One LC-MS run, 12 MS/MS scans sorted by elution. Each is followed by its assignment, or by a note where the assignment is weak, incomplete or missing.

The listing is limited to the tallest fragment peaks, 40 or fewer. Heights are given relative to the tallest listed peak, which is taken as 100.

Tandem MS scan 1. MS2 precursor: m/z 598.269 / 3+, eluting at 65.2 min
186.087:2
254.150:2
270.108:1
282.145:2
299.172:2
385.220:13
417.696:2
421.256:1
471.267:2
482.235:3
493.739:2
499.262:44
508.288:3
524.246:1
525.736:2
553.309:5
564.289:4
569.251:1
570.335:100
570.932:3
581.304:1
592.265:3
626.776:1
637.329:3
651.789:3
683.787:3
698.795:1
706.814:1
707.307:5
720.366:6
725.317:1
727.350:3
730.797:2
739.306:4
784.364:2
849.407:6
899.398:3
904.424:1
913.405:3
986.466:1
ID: QGLQDNSHEM(+15.99)ESFVR (confidence 0.90)
Modifications: oxidation on M10; Molecular formula: C73H113N23O28S; Source protein: magnesium chelatase (CT1955, H2VFJ5)
Peak identities:
- 720.37: y6-CH4SO
- 849.41: y7-CH4SO
- 739.31: y12-NH3²⁺
- 683.79: y11²⁺
- 592.27: precursor-H2O³⁺
- 651.79: y11-CH4SO²⁺
- 913.41: y7
- 508.29: y4
- 637.33: y5
- 525.74: y8²⁺
- 282.15: b3-NH3
- 299.17: b3
- 493.74: y8-CH4SO²⁺
- 784.36: y6
- 186.09: b2
- 986.47: y8-CH4SO
- 524.25: b5-H2O
- 725.32: b7-H2O
- 421.26: y3
- 569.25: y9²⁺

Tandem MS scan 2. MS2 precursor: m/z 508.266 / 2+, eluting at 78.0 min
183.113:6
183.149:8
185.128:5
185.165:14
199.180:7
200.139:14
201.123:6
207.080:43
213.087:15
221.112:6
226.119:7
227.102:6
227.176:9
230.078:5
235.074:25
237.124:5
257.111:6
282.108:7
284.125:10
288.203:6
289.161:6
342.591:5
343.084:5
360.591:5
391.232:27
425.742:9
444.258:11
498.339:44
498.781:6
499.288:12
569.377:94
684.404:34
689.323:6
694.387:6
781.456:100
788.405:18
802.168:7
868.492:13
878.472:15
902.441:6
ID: M(+15.99)SPDAPIIR (confidence 0.99)
Modifications: oxidation on M1; Molecular formula: C43H74N12O14S; Source protein: Pyruvate flavodoxin/ferrodoxin oxidoreductase (nifJ, Q8KC02)
Peak identities:
- 781.46: y7
- 569.38: y5
- 498.34: y4
- 207.08: a2
- 684.40: y6
- 391.23: y7²⁺
- 235.07: b2
- 213.09: int PD
- 868.49: y8
- 284.13: int PDA
- 425.74: y8-H2O²⁺
- 227.18: int II
- 199.18: int II-CO
- 288.20: y2

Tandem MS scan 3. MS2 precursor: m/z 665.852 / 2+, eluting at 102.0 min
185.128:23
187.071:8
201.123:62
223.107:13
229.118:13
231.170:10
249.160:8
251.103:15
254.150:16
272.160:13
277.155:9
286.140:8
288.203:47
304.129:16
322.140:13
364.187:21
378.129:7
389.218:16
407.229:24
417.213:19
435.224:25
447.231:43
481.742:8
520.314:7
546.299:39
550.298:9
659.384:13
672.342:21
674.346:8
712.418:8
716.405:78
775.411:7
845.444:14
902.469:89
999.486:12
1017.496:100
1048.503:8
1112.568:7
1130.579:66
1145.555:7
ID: SIIDGEGLVSANR (confidence 0.99)
Modifications: none; Molecular formula: C55H95N17O21; Source protein: Histidinol-phosphatase (imp, Q8KCJ1)
Peak identities:
- 1017.50: y10
- 902.47: y9
- 716.41: y7
- 1130.58: y11
- 201.12: b2
- 447.23: y4
- 546.30: y5
- 845.44: y8
- 659.38: y6
- 229.12: int ID
- 999.49: y10-H2O
- 286.14: int IDG
- 187.07: int GE
- 1112.57: y11-H2O

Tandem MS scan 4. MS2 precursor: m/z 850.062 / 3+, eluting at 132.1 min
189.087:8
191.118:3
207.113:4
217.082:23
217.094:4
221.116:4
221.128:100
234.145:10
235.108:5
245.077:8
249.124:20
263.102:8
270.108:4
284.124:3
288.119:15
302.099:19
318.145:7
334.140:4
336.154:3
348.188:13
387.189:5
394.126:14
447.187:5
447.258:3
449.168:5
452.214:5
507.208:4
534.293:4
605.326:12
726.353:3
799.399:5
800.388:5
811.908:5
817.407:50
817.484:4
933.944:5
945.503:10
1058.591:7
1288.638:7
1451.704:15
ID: TFSEAFDEGIYDDLKPDASVNSK (confidence 0.99)
Modifications: none; Molecular formula: C112H166N26O42; Source protein: Argininosuccinate lyase (argH, Q8KDJ5)
Peak identities:
- 221.13: a2
- 817.41: y8
- 217.08: int SE
- 249.12: b2
- 302.10: int DEG
- 1451.70: y13
- 288.12: int SEA
- 394.13: int YDD
- 348.19: y3
- 605.33: y6
- 945.50: y9
- 234.15: y2
- 263.10: int FD
- 189.09: int SE-CO
- 245.08: int DE
- 318.15: b3-H2O
- 1288.64: y12
- 1058.59: y10
- 235.11: int FS
- 447.19: b4-H2O
- 449.17: int FDEG
- 799.40: y8-H2O
- 207.11: int FS-CO
- 507.21: int IYDD
- 270.11: int SEA-H2O
- 534.29: y5
- 334.14: int AFD
- 284.12: int PDA
- 726.35: y13²⁺
- 336.15: b3
- 447.26: y4

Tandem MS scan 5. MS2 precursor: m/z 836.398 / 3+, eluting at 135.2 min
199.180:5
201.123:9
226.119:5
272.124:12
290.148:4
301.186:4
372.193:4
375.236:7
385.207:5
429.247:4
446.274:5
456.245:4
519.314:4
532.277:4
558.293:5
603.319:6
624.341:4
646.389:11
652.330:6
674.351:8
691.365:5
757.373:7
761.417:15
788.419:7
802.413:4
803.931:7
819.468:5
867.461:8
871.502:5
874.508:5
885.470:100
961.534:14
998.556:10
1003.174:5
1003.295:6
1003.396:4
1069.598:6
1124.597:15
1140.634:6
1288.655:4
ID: VTEDSADTSVNTYYSIDSIASIR (confidence 0.90)
Modifications: none; Molecular formula: C106H167N27O43; Source protein: Uncharacterized protein (CT0710, Q8KEH9)
Peak identities:
- 1124.60: y10
- 761.42: y7
- 961.53: y9
- 646.39: y6
- 201.12: b2
- 375.24: y3
- 446.27: y4
- 874.51: y8
- 429.25: y4-NH3
Looks chimeric with: AAELFAALPPGDATLSK (2+, m/z 836.45): b3 272.12, b4 385.21, y5 519.31, b5 532.28, b6 603.32, b7 674.35, y7 691.37, y8 788.42, y9 885.47, y10 998.56, y11 1069.60, y12 1140.63

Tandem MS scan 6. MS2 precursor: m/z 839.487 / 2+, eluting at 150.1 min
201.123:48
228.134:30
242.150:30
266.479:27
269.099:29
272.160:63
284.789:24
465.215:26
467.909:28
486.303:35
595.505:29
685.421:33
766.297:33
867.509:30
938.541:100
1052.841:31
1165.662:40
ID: SIALGANIAASAQHLLK (confidence 0.90)
Modifications: none; Molecular formula: C74H128N22O22; Source protein: Isopentenyl-diphosphate delta-isomerase (fni, Q8KFR5)
Peak identities:
- 938.54: y9
- 272.16: b3
- 201.12: b2
- 1165.66: y11
- 242.15: int ALG
- 228.13: int NI
- 867.51: y8

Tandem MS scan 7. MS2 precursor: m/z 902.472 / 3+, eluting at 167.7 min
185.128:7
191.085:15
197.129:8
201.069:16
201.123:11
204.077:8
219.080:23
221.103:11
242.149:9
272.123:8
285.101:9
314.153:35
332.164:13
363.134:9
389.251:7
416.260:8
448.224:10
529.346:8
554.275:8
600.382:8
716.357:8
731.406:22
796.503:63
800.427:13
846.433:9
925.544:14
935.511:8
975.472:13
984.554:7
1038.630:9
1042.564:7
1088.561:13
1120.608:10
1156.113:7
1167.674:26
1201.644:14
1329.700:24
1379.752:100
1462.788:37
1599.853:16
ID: MSLAGVDVGLVHM(+15.99)PDEIEPVAIQLR (confidence 0.90)
Modifications: oxidation on M13; Molecular formula: C118H197N31O37S2; Source protein: AcrB/AcrD/AcrF family protein (CT2047, Q8KAV4)
Peak identities:
- 1379.75: y12
- 796.50: y7
- 1462.79: y13-CH4SO
- 314.15: b3-H2O
- 1167.67: y10
- 219.08: b2
- 201.07: b2-H2O
- 1599.85: y14-CH4SO
- 191.09: a2
- 925.54: y8
- 332.16: b3
- 201.12: int SL
- 1038.63: y9
- 285.10: int HM(+15.99)
- 242.15: int IQ
- 529.35: y4
- 197.13: int PV
- 416.26: y3
- 272.12: int GVD
- 600.38: y5
- 185.13: int LA
- 1042.56: b11

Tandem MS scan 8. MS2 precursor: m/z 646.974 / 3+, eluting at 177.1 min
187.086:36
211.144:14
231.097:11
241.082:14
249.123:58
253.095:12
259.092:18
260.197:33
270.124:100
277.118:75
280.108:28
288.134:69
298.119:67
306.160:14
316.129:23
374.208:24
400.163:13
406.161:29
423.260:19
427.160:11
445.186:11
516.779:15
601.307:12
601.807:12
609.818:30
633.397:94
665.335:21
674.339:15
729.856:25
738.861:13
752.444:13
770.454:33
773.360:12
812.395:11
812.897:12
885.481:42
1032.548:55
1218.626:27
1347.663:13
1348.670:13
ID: EWFEEWFDHPLYLK (confidence 0.99)
Modifications: none; Molecular formula: C97H123N19O24; Source protein: Methyltransferase, putative (CT1040, Q8KDK7)
Peak identities:
- 633.40: y5
- 277.12: int FE
- 288.13: a2
- 298.12: b2-H2O
- 249.12: int FE-CO
- 1032.55: y8
- 885.48: y7
- 770.45: y6
- 260.20: y2
- 609.82: y9²⁺
- 406.16: int FEE
- 1218.63: y9
- 729.86: y11-H2O²⁺
- 374.21: int PLY
- 316.13: b2
- 665.34: y10-H2O²⁺
- 423.26: y3
- 259.09: int EE
- 516.78: y8²⁺
- 674.34: y10²⁺
- 211.14: int PL
- 241.08: int EE-H2O
- 738.86: y11²⁺
- 1348.67: y10+i
- 400.16: int FDH
- 1347.66: y10
- 601.81: y9-NH3²⁺+i
- 601.31: y9-NH3²⁺
- 253.10: int DH
- 812.90: y12²⁺+i
- 231.10: int EE-CO
- 445.19: b3-H2O
- 812.40: y12²⁺

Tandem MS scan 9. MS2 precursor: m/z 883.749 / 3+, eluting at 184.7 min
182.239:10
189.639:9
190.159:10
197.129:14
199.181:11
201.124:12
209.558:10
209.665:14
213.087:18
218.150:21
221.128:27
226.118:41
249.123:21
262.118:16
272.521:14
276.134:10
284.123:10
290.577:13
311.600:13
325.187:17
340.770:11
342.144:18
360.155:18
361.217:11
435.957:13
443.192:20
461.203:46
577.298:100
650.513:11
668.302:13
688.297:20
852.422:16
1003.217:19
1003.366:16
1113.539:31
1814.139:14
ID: (-17.03)-QTFTPQVM(+15.99)TDIGAFGGFFQPDFAK (confidence 0.90)
Modifications: cyclisation to pyroglutamate on the N-terminus and oxidation on M8; Molecular formula: C124H173N27O36S; Source protein: Phosphoribosylformylglycinamidine cyclo-ligase (purM, Q8KG74)
Peak identities:
- 577.30: y5
- 461.20: b4
- 226.12: int PQ
- 1113.54: y10
- 221.13: int TF-CO
- 218.15: y2
- 249.12: int TF
- 688.30: int PQVM(+15.99)TD
- 443.19: b4-H2O
- 342.14: b3-H2O
- 360.16: b3
- 213.09: b2
- 325.19: int PQV
- 262.12: int FGG
- 852.42: y7
- 668.30: b6-H2O
- 201.12: y2-NH3
- 276.13: int FQ

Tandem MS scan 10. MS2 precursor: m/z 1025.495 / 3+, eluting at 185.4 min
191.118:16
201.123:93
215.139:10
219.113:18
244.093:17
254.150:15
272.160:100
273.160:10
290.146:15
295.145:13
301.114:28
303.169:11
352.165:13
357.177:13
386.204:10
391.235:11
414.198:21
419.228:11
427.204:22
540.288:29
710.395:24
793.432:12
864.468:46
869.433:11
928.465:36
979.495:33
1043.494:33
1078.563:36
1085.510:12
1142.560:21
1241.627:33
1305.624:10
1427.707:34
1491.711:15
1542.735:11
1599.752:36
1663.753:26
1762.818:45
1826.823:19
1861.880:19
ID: TVAFFGLGDQLVYGDWYVDAM(+15.99)GILHDR (confidence 0.99)
Modifications: oxidation on M21; Molecular formula: C142H204N34O41S; Source protein: Flavodoxin (fld, Q8KBP7)
Peak identities:
- 272.16: b3
- 201.12: b2
- 864.47: y8-CH4SO
- 1762.82: y15-CH4SO
- 1078.56: y10-CH4SO
- 1599.75: y14-CH4SO
- 928.47: y8
- 1427.71: y12-CH4SO
- 979.50: y9-CH4SO
- 1043.49: y9
- 1241.63: y11-CH4SO
- 540.29: y4
- 301.11: int GDQ
- 1663.75: y14
- 710.40: y6
- 427.20: y3
- 1142.56: y10
- 414.20: int LGDQ
- 1826.82: y15
- 1861.88: y16-CH4SO
- 219.11: int AF
- 244.09: int DQ
- 191.12: int AF-CO
- 1491.71: y12
- 290.15: y2
- 254.15: b3-H2O
- 357.18: int DQL
- 352.17: int FFG
- 295.15: int FF
- 793.43: y7-CH4SO
- 419.23: b4
- 391.24: a4
- 1542.74: y13-CH4SO
- 1305.62: y11

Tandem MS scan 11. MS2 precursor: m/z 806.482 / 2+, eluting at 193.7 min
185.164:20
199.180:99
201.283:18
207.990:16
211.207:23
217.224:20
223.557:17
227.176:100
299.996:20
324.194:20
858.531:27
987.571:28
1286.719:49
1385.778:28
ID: IIVADIESLIEVLGK (confidence 0.90)
Modifications: none; Molecular formula: C74H130N16O23; Source protein: Adenylosuccinate lyase (purB, Q8KDQ6)
Peak identities:
- 227.18: b2
- 199.18: a2
- 1286.72: y12
- 1385.78: y13
- 987.57: y9
- 858.53: y8

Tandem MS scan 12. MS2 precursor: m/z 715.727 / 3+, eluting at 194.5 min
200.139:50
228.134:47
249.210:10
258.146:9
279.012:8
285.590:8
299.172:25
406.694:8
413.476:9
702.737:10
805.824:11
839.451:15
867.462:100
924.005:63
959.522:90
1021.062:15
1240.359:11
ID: NLAIGSLIEALLYDAQRER (confidence 0.60); else something else (confidence 0.40)
Peak identities:
- 867.46: y15²⁺
- 959.52: y17²⁺
- 924.01: y16²⁺
- 200.14: a2
- 228.13: b2
- 299.17: b3
- 258.15: int IGS

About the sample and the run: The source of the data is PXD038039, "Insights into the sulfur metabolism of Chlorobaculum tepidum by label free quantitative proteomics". Organism of origin: Chlorobaculum tepidum TLS. The sample: material: whole cell lysate; time: 40 hours post incubation. Cleavage enzyme: trypsin. Fragmentation by HCD.